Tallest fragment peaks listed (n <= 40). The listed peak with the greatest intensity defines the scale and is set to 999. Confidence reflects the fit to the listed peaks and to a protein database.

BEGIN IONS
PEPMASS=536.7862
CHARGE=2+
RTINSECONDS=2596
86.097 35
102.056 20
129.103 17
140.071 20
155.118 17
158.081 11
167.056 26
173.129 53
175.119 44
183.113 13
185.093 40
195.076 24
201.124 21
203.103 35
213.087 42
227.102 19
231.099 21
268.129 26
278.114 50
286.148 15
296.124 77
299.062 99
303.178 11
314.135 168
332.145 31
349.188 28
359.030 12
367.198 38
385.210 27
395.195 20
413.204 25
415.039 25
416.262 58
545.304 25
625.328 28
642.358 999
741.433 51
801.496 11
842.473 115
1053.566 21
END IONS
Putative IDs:
1) ETTVPEIQR: very high
Chemical formula: C45H77N13O17 | Calculated mass: 1071.5560 Da | Precursor mass error: +1.7 ppm | Explained intensity: 76% | Bonds covered: 7 of 8 | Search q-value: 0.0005 | Residues whose order the peaks leave open: E1-T2
Ions assigned:
m/z 86.10: immonium L/I
m/z 102.06: a1
m/z 173.13: int(TV-CO)
m/z 175.12: y1
m/z 183.11: int(TV-H2O)
m/z 201.12: int(TV)
m/z 203.10: a2
m/z 213.09: b2-H2O
m/z 227.10: int(PE)
m/z 231.10: b2
m/z 286.15: y2-NH3
m/z 303.18: y2
m/z 314.14: b3-H2O
m/z 332.15: b3
m/z 413.20: b4-H2O
m/z 416.26: y3
m/z 545.30: y4
m/z 625.33: y5-NH3
m/z 642.36: y5
m/z 741.43: y6
m/z 842.47: y7

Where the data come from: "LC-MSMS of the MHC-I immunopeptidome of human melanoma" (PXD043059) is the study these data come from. This sample is of Homo sapiens origin. Recorded for this sample: extract: MHC class I immunoprecipitated peptides. Proteolytic digestion was not part of the sample preparation. Spectrometer: orbitrap.